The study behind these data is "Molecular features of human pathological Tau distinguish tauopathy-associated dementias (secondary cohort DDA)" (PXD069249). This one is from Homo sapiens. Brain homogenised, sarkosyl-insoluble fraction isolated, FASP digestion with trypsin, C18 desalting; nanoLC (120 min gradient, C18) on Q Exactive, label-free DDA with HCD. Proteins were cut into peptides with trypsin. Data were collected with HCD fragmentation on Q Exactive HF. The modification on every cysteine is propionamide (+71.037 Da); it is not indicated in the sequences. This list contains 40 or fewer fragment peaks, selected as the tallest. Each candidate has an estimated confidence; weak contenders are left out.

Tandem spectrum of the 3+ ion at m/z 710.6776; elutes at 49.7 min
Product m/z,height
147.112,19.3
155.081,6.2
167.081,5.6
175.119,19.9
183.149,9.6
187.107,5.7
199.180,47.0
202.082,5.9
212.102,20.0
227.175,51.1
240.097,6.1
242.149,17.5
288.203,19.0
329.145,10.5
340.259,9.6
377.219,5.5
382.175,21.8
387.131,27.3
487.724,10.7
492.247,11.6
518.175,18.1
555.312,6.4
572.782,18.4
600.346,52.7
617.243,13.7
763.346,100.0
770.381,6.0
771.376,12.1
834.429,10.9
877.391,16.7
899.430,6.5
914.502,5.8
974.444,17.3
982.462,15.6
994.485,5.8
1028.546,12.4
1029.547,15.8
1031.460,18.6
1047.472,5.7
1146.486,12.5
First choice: LLIQAEQTSDGPNPCDMVK (0.99)
Modified residues: only the fixed ones; Chemical formula: C89H148N24O32S2; Intensity explained: 65%; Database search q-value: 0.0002; Source protein: Voltage-dependent calcium channel subunit alpha-2/delta-1 (CACNA2D1, P54289); Residues: 1030-1048; Species: Homo sapiens; Observed mass: 2129.011 Da; Residues whose order the peaks leave open: Q4-S9, P14-C15, M17-V18
Peak assignments: y6 763.346, b2 227.175, a2 199.180, internal PCD 387.131, y6^2 382.175, internal PN 212.102, y1 147.112, y9 1031.460, internal PCDM 518.175, internal IQ 242.149, y8 974.444, y7 877.391, internal PCDMV 617.243, y10 1146.486, y4 492.247, y8^2 487.724, internal QAE 329.145, b3 340.259, internal GP 155.081, y3 377.219
Likely also present: HQLYIDETVNSNIPTNLR, 3+, precursor 709.70. Ions: y1 175.119, y2 288.203, y5 600.346, b6 770.381, y8 914.502, y9 1028.546